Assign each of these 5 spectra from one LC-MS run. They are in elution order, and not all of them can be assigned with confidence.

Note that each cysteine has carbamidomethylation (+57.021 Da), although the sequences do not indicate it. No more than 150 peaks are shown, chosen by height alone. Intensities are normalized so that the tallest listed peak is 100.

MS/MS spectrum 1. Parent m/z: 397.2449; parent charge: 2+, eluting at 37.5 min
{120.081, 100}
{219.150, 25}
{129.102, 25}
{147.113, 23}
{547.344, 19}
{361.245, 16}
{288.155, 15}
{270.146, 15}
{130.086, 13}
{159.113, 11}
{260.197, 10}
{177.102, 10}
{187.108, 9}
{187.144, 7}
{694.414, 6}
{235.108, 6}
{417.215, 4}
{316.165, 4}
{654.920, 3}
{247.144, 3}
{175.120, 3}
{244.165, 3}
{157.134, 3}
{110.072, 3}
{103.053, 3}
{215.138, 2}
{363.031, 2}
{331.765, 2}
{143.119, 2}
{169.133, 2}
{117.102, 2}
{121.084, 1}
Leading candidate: VFSVTLK
Match confidence: 90%
Modified residues: none
Share of listed intensity explained: 88%
Peak labels:
- 147.113: y1
- 260.197: y2
- 361.245: y3
- 547.344: y5
- 694.414: y6
- 247.144: b2
- 129.102: y1-H2O
- 130.086: y1-NH3
- 316.165: b3-H2O
- 219.150: a2
- 159.113: int SV-CO
- 187.108: int SV
- 187.144: int TL-CO
- 215.138: int TL
- 235.108: int FS
- 270.146: int SVT-H2O
- 288.155: int SVT
- 120.081: Imm-F
- 121.084: Imm-F 13C

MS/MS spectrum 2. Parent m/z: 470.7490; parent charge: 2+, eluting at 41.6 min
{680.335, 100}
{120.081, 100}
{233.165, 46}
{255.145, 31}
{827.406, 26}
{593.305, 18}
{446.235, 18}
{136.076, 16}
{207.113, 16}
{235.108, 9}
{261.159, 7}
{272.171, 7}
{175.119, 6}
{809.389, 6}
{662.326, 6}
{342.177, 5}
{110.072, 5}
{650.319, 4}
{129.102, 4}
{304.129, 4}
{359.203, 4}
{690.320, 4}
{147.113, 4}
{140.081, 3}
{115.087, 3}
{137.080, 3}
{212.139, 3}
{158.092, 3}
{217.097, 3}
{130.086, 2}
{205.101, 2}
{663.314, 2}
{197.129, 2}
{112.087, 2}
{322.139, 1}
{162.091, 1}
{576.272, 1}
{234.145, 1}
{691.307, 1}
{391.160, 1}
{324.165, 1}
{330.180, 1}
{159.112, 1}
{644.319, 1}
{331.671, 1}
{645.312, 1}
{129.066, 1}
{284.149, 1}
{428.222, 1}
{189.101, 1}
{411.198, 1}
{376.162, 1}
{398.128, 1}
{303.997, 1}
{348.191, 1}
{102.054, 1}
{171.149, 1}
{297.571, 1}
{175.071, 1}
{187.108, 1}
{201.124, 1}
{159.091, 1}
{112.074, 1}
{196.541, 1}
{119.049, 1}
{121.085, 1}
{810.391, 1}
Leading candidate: LFSFSSPR
Match confidence: 99%
Modified residues: none
Share of listed intensity explained: 85%
Peak labels:
- 175.119: y1
- 272.171: y2
- 359.203: y3
- 446.235: y4
- 593.305: y5
- 680.335: y6
- 827.406: y7
- 261.159: b2
- 348.191: b3
- 158.092: y1-NH3
- 255.145: y2-NH3
- 342.177: y3-NH3
- 428.222: y4-H2O
- 576.272: y5-NH3
- 662.326: y6-H2O
- 663.314: y6-NH3
- 809.389: y7-H2O
- 330.180: b3-H2O
- 233.165: a2
- 175.071: int SS
- 207.113: int FS-CO
- 217.097: int FS-H2O
- 235.108: int FS
- 304.129: int SFS-H2O
- 322.139: int SFS
- 112.087: Imm-R-NH3
- 120.081: Imm-F
- 121.085: Imm-F 13C
- 810.391: y7-H2O 13C

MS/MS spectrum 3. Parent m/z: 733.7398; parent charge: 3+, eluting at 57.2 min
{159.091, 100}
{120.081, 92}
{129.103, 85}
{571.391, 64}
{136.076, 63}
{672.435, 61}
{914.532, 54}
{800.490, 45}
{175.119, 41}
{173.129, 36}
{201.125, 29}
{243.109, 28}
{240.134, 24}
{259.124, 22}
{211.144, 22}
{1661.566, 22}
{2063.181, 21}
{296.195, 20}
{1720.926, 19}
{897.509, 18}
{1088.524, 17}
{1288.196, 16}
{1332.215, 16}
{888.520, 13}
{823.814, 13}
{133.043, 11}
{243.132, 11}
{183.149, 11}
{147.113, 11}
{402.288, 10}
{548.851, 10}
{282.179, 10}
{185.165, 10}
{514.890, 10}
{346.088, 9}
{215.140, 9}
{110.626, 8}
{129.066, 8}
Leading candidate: LSLEKPLACSWNQTAVLIR
Match confidence: 90%
Modified residues: only the fixed ones
Share of listed intensity explained: 53%
Peak labels:
- 175.119: y1
- 571.391: y5
- 672.435: y6
- 800.490: y7
- 914.532: y8
- 201.125: b2
- 897.509: y8-NH3
- 296.195: b3-H2O
- 173.129: a2
- 183.149: int PL-CO
- 211.144: int PL
- 215.140: int LE-CO
- 243.109: int NQ
- 243.132: int LE
- 282.179: int PLA
- 133.043: Imm-C(cam)
- 159.091: Imm-W

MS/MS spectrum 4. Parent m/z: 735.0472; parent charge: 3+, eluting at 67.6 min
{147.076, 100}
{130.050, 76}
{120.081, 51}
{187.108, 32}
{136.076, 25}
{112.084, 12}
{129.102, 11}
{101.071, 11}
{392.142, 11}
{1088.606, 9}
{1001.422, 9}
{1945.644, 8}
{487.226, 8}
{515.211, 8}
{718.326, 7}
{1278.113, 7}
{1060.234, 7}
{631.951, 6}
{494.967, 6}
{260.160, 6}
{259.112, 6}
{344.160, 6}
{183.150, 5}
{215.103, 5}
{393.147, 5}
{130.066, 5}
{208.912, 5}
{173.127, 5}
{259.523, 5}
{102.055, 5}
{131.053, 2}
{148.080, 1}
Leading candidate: no confident match

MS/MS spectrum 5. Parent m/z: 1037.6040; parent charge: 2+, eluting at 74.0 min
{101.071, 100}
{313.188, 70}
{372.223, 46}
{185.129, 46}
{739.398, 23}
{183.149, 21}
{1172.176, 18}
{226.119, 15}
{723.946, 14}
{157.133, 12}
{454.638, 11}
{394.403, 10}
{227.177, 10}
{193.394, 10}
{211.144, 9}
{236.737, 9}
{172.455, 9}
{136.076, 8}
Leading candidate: IAQLPLTGSTSIIFFLPQK
Match confidence: 35%
Not ruled out: anything else, probability 65%
Peak labels:
- 372.223: y3
- 185.129: b2
- 313.188: b3
- 157.133: a2
- 101.071: Imm-Q

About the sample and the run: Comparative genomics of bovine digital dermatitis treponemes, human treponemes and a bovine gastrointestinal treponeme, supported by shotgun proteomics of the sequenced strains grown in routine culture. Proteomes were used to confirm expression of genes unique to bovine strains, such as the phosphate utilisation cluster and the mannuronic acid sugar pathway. Sample conditions: organism: Treponema pedis; material: cell pellet. Enzyme used for proteolysis: trypsin. Data acquired on Q Exactive.